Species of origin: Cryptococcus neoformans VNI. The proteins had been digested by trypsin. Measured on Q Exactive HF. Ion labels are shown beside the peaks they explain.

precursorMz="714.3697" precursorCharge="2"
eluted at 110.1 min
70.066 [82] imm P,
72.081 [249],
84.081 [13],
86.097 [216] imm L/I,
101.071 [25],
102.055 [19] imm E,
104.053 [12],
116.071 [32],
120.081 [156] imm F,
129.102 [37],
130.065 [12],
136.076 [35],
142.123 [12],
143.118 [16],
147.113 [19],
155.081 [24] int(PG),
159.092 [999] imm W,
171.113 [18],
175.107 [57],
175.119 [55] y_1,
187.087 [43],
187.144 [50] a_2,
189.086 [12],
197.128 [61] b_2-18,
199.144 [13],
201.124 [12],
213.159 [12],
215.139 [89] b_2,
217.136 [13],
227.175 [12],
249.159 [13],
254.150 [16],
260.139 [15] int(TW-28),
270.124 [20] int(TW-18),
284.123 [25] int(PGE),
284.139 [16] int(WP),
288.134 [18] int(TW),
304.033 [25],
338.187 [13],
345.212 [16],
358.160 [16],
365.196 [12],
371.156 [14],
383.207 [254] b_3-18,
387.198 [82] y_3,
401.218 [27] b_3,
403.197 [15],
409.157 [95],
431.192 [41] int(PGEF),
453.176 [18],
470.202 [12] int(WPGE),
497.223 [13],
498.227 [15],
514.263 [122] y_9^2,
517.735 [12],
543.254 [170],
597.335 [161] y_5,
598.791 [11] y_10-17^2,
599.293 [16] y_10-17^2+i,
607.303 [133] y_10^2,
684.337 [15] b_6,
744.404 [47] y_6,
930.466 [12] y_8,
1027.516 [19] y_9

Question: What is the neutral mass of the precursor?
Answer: The value is 1426.725 Da, the product of (m/z − 1.00728) and 2.

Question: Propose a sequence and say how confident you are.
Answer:
- LTWPGEFPLPDR (near certain, 99%)

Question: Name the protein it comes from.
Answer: Dipeptidyl aminopeptidase (CNAG_06416, J9W104), residues 379 to 390.

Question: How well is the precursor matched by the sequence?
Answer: m/z (calc) = 714.3695; error = +0.2 ppm.

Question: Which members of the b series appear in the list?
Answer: b2, b3 and b6.